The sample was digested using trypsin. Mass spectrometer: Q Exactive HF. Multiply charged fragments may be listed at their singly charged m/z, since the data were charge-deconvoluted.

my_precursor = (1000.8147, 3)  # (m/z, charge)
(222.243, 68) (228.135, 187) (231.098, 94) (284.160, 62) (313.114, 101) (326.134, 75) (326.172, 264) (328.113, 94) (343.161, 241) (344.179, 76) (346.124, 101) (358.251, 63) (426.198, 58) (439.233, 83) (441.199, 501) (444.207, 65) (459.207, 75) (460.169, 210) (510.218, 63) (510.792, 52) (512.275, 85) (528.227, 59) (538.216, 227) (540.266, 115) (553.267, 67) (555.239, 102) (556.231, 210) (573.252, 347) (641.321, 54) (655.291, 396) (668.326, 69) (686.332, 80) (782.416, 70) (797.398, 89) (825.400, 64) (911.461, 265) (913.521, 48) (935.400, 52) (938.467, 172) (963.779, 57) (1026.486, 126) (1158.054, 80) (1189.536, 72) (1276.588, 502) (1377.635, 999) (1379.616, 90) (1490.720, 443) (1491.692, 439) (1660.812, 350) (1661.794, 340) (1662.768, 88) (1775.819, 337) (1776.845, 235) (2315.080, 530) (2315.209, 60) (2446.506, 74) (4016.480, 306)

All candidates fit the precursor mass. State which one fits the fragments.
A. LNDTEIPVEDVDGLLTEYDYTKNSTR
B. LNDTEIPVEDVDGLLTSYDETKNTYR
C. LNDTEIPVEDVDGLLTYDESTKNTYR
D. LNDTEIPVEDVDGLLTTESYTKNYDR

B fits best. Count of matched b and y ions: 12 for A, 18 for B, 15 for C and 12 for D.

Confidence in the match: 99%
Annotated peaks:
228.135	b2
231.098	TE internal
326.134	b3-NH3
326.172	PVE internal
328.113	DTE-H2O internal
343.161	b3
344.179	TEI internal
346.124	DTE internal
426.198	b4-H2O
439.233	y3
441.199	PVED internal
444.207	b4
459.207	DTEI internal
460.169	NDTE internal
540.266	PVEDV internal
553.267	y4
555.239	b5-H2O
556.231	b5-NH3
573.252	b5
655.291	PVEDVD internal
668.326	b6-H2O
686.332	b6
782.416	y6
911.461	y7
1026.486	y8
1158.054	y20 2+
1189.536	y9
1276.588	y10
1377.635	y11
1379.616	b13-H2O
1490.720	y12
1660.812	y14
1775.819	y15
2315.080	y20